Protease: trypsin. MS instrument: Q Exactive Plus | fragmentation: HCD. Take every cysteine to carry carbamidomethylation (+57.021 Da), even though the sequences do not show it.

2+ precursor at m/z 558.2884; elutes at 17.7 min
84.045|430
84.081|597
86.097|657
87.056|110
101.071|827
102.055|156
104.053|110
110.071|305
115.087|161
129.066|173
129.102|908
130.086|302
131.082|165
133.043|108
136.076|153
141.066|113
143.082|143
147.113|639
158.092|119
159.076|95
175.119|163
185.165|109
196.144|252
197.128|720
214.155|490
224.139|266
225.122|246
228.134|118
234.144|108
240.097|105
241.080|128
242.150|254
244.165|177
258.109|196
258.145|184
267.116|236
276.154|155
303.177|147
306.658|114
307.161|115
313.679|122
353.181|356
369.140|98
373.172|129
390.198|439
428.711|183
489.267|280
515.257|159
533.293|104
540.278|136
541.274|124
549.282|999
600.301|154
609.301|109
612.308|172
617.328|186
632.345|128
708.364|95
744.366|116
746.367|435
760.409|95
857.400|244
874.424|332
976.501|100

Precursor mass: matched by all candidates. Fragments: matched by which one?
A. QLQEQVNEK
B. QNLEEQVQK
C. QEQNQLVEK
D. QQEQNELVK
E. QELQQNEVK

QLQEQVNEK (A). Count the b and y ions that match: 8 for A, 1 for B, 3 for C, 1 for D and 4 for E.

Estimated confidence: 0.99
Interpreted peaks: imm. E-H2O at 84.045; imm. K-NH3 at 84.081; imm. L/I at 86.097; imm. N at 87.056; a1+ at 101.071; imm. E at 102.055; y1-H2O+ at 129.102; y1-NH3+ at 130.086; y1+ at 147.113; a2+ at 214.155; b2-H2O+ at 224.139; b2-NH3+ at 225.122; internal QV at 228.134; internal QE-H2O at 240.097; b2+ at 242.150; internal QE at 258.109; y2-H2O+ at 258.145; y2+ at 276.154; b3-NH3+ at 353.181; y3-NH3+ at 373.172; y3+ at 390.198; y7-H2O++ at 428.711; y4+ at 489.267; parent-H2O++ at 549.282; y5-NH3+ at 600.301; b5-H2O+ at 609.301; y5+ at 617.328; b6-H2O+ at 708.364; y6+ at 746.367; y7-NH3+ at 857.400; y7+ at 874.424